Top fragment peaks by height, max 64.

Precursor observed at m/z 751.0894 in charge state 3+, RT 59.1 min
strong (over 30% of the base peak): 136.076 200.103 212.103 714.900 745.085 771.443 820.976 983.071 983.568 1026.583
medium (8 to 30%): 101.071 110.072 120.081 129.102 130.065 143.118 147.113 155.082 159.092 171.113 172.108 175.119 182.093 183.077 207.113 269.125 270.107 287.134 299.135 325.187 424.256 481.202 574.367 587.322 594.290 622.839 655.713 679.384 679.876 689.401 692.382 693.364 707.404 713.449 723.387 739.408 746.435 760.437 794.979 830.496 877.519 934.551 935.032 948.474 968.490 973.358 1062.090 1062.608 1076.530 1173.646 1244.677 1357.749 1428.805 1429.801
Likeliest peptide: QASPNIVIALSGNKADLANKRA, 90%
Modified residues: none
Elemental formula: C96H167N31O31
Calculated monoisotopic mass: 2250.2444 Da
Precursor mass error: +0.9 ppm
Explained intensity: 62%
Protein match: Ras-related protein Rab-5A (RAB5A, P20339)
Location: 121-142
Precursor neutral mass: 2250.246 Da
Peak identities:
- 101.071: a1
- 172.108: a2
- 182.093: b2-H2O
- 183.077: b2-NH3
- 200.103: b2
- 212.103: internal-PN
- 269.125: b3-H2O
- 270.107: b3-NH3
- 287.134: b3
- 299.135: internal-SPN
- 325.187: internal-PNI
- 424.256: internal-PNIV
- 481.202: b5-NH3
- 594.290: b6-NH3
- 622.839: y12++
- 655.713: y19+++
- 679.384: y13++
- 692.382: b7-H2O
- 693.364: b7-NH3
- 714.900: y14++
- 745.085: prec-H2O+++
- 771.443: y15++
- 820.976: y16++
- 877.519: y17++
- 934.551: y18++
- 983.071: y19++
- 983.568: y19++ iso1
- 1026.583: y20++
- 1062.090: y21++
- 1244.677: y12
- 1357.749: y13
- 1428.805: y14
- 1429.801: y14 iso1

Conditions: Species sampled: Homo sapiens. The sample: extract: K-GG peptide immunoprecipitation; dose: 15 mg protein input. MS/MS fragmentation: HCD.